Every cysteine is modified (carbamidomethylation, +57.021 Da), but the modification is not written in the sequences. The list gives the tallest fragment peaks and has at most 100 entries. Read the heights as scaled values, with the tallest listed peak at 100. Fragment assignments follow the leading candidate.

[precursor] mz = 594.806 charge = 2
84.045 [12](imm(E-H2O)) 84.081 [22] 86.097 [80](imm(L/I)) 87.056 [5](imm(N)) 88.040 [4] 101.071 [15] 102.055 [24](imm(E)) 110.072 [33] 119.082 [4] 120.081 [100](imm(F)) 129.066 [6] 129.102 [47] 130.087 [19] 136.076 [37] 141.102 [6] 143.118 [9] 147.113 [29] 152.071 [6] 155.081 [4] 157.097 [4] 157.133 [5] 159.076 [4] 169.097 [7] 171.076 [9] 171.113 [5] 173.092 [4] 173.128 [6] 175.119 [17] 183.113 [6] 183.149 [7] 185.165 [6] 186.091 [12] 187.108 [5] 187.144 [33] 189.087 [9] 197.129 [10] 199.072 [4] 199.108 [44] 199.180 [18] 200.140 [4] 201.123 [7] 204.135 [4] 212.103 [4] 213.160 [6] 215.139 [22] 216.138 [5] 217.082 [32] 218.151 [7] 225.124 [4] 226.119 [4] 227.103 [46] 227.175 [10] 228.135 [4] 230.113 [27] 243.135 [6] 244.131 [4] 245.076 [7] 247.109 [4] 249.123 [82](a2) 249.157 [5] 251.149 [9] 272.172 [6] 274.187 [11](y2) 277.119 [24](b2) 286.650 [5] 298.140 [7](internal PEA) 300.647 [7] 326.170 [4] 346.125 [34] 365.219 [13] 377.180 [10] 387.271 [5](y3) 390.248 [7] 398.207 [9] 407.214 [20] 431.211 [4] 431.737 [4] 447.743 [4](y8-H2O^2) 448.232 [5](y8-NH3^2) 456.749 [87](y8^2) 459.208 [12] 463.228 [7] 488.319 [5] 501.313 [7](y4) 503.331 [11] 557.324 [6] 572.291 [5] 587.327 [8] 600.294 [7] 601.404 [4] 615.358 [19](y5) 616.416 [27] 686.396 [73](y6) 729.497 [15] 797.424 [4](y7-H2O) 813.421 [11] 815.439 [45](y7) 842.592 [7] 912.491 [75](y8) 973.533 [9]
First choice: FEPEANNIRV
ID confidence: confident
Modifications: none
Calculated mass: 1187.5935 Da
Bonds covered: 7 of 9
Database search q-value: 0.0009
Organism: Caenorhabditis elegans
Neutral mass: 1187.597 Da
Stretches of unproven order: F1-E2, R9-V10

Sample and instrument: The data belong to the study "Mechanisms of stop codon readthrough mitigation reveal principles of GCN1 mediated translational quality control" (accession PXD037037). The study's record names Caenorhabditis elegans and Homo sapiens. Proteins were subjected to digestion with trypsin. These are HCD spectra acquired on Q Exactive HF.